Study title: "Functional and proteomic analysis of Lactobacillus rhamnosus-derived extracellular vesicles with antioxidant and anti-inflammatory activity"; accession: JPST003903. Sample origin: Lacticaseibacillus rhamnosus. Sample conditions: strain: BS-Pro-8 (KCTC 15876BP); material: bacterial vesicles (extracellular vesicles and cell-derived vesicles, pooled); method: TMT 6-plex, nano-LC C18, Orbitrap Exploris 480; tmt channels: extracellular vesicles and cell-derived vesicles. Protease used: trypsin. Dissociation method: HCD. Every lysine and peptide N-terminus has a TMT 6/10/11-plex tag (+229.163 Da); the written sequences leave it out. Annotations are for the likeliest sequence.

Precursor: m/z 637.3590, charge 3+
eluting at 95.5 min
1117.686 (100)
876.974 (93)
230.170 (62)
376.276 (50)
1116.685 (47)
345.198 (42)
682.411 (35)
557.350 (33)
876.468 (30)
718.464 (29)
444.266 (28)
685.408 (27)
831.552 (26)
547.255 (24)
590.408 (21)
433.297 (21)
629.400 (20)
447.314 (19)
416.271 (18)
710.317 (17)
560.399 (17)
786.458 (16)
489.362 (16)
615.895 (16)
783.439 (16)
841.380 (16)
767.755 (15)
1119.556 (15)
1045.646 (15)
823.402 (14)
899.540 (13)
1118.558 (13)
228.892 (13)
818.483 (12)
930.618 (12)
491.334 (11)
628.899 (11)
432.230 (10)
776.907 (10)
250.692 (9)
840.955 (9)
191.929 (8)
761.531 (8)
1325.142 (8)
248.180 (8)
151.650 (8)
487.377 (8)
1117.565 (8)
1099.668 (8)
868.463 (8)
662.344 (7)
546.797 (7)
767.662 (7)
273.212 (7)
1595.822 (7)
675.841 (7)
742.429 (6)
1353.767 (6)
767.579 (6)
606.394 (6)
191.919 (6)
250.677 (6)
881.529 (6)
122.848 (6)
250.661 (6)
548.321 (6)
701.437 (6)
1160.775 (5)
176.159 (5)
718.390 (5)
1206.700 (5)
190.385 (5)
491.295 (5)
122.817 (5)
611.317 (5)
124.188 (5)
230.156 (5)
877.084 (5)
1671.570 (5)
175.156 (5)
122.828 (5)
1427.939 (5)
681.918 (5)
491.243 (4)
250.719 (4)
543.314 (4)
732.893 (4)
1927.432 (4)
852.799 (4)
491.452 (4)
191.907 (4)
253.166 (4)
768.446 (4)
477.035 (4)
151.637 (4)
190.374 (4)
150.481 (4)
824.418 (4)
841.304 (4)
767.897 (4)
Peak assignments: 376.276 y1 +K; 447.314 y2 +A; 560.399 y3 +I; 818.483 y5 +EE; 682.411 y9^2; 783.439 y11^2 +SD; 345.198 b1 +D; 432.230 b2 +S; 547.255 b3 +D; 710.317 b4 +Y; 823.402 b5 +I; 546.797 b7^2 +LR; 611.317 b8^2 +E; 675.841 b9^2 +E; 767.897 b11^2 +IA; 230.170 intact tag
Peptide call: DSDYILREEIAK
Confidence in the match: 99%
Monoisotopic mass: 1909.0562 Da | Mass error: -0.6 ppm | Explained intensity: 25% | From protein: GMP synthase [glutamine-hydrolyzing] (guaA, O85192) | Neutral mass: 1909.055 Da | Residues the ladder does not order: L6-R7
Probably mixed in: DVLQTIK (2+, m/z 637.91): 444.266 b2; 489.362 y2; 557.350 b3; 590.408 y3; 685.408 b4; 718.464 y4; 786.458 b5; 831.552 y5; 899.540 b6; 930.618 y6